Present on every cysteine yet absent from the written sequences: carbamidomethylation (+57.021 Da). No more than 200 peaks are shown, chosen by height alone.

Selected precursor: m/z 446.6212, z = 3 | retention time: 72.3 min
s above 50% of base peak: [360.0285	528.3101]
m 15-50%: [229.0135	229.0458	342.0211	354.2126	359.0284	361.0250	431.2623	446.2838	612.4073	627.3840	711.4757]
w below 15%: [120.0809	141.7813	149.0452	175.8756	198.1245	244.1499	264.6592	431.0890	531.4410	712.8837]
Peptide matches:
* KLGLSLVVPGGGIK (confidence 90%)
Precursor error: -1.8 ppm
Bond coverage: 4 of 13
Protein match: Gamma-soluble NSF attachment protein (NAPG, Q99747)
Location: 268-281
Organism: Homo sapiens
Measured neutral mass: 1336.842 Da
Fragment assignments: 528.3101 -> y6, 711.4757 -> b7, 612.4073 -> b6, 431.2623 -> y5, 627.3840 -> y7, 264.6592 -> y6(2+)

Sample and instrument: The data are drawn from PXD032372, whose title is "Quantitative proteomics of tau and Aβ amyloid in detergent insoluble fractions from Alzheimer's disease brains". The sample was taken from Homo sapiens. Sample details: material: frontal cortex; clinical group: Alzheimer's disease. Digestion of the proteins employed Lys-N. Instrument = Orbitrap Eclipse; fragmentation = HCD.